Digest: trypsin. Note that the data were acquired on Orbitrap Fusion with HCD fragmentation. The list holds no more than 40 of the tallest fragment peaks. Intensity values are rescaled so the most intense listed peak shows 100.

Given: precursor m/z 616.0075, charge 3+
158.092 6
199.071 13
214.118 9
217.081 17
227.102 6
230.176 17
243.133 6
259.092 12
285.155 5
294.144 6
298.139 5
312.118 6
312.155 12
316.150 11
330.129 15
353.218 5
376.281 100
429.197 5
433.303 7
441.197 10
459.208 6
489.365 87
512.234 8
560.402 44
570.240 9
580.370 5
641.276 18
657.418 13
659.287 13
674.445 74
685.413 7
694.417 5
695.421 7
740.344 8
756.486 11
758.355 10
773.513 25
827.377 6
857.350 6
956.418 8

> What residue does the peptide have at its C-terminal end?
It is lysine (K).

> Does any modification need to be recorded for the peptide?
Yes. Reportable: a TMT 6/10/11-plex tag on K15.

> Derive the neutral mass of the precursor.
By the relation M = (m/z − 1.00728) × 3, M is 1845.001 Da.

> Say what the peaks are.
y_1	376.281
y_2	489.365
y_3	560.402
y_4	674.445
y_5	773.513
y_11++	694.417
b_2	217.081
b_4	459.208
b_6	659.287
b_7	758.355
y_4-NH3	657.418
y_5-NH3	756.486
y_11-H2O++	685.413
b_2-H2O	199.071
b_3-H2O	312.155
b_4-H2O	441.197
b_5-H2O	570.240
b_6-H2O	641.276
b_7-H2O	740.344
b_8-H2O	827.377
b_9-H2O	956.418
int VN	214.118
int IE	243.133
int EE	259.092
int VNA	285.155
int VSE-H2O	298.139
int EEA-H2O	312.118
int VSE	316.150
int EEA	330.129

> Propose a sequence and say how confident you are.
ESIEEAVSEVVNALK(tmt) (confidence 99%)

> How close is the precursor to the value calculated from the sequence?
A theoretical m/z of 616.0051 puts the error at +3.9 ppm.

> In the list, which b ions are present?
b2, b4, b6 and b7.